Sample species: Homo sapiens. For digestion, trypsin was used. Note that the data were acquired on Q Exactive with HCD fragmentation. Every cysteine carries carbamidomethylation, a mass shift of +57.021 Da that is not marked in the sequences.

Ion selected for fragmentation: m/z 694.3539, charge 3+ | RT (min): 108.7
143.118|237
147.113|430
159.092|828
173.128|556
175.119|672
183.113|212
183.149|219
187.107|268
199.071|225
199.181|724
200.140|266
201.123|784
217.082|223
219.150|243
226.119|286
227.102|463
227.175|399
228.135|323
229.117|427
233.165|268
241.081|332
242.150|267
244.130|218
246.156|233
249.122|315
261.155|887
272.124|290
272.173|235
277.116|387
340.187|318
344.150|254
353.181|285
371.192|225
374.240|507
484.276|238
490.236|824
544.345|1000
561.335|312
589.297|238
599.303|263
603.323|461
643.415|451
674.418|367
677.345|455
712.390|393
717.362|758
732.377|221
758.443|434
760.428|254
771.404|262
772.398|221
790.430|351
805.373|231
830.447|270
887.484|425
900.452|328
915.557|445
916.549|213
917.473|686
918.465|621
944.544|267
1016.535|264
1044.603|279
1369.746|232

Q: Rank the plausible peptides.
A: LPSSVFASEFEEDVGLLNK
Match confidence: 95%

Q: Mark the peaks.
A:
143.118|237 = ?
147.113|430 = y1
159.092|828 = ?
173.128|556 = ?
175.119|672 = ?
183.113|212 = ?
183.149|219 = a2
187.107|268 = ?
199.071|225 = ?
199.181|724 = ?
200.140|266 = ?
201.123|784 = ?
217.082|223 = ?
219.150|243 = ?
226.119|286 = ?
227.102|463 = ?
227.175|399 = ?
228.135|323 = ?
229.117|427 = ?
233.165|268 = ?
241.081|332 = ?
242.150|267 = ?
244.130|218 = y2-17
246.156|233 = ?
249.122|315 = ?
261.155|887 = y2
272.124|290 = internal PSS
272.173|235 = ?
277.116|387 = ?
340.187|318 = ?
344.150|254 = ?
353.181|285 = ?
371.192|225 = internal PSSV
374.240|507 = y3
484.276|238 = b5
490.236|824 = ?
544.345|1000 = y5
561.335|312 = ?
589.297|238 = internal PSSVFA
599.303|263 = ?
603.323|461 = ?
643.415|451 = y6
674.418|367 = ?
677.345|455 = ?
712.390|393 = ?
717.362|758 = ?
732.377|221 = ?
758.443|434 = y7
760.428|254 = ?
771.404|262 = b8-18
772.398|221 = ?
790.430|351 = ?
805.373|231 = ?
830.447|270 = ?
887.484|425 = y8
900.452|328 = b9-18
915.557|445 = ?
916.549|213 = ?
917.473|686 = ?
918.465|621 = b9
944.544|267 = ?
1016.535|264 = y9
1044.603|279 = ?
1369.746|232 = ?

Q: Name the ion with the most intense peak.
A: Peak m/z 544.345 -> y5: the last 5 residues (GLLNK), charge 1+.

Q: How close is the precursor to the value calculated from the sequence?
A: With a calculated m/z of 694.3528, the error comes to +1.6 ppm.